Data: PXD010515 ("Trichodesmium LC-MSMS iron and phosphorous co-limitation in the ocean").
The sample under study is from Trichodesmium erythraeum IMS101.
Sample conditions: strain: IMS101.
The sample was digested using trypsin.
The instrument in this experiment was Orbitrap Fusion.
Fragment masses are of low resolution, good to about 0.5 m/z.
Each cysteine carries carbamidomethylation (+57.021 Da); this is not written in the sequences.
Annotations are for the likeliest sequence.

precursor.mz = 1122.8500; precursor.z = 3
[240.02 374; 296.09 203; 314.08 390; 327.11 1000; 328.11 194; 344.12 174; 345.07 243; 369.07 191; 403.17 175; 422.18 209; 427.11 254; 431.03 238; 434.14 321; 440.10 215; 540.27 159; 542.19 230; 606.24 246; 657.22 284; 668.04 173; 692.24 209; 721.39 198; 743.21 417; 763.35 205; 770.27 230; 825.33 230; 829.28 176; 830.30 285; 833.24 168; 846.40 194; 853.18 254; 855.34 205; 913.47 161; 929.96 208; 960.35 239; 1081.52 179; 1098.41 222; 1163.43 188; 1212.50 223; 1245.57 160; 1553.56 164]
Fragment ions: b3-H2O = 240.02, b4-H2O = 327.11, b4 = 345.07, y4 = 434.14, b5-H2O = 440.10, y6 = 606.24, y7 = 743.21, y8 = 830.30, y9-NH3 = 960.35, y10 = 1163.43, y14 = 1553.56
Best candidate: ASVSIDDPTDLLTNIEEGTTMWM(ox)SHGDSVTK
Match probability: 0.45
Other candidates: ASVSIDDPTDLLTNIEEGTTM(ox)WMSHGDSVTK (confidence 0.15); another sequence or form (confidence 0.40)
Observed mass: 3365.528 Da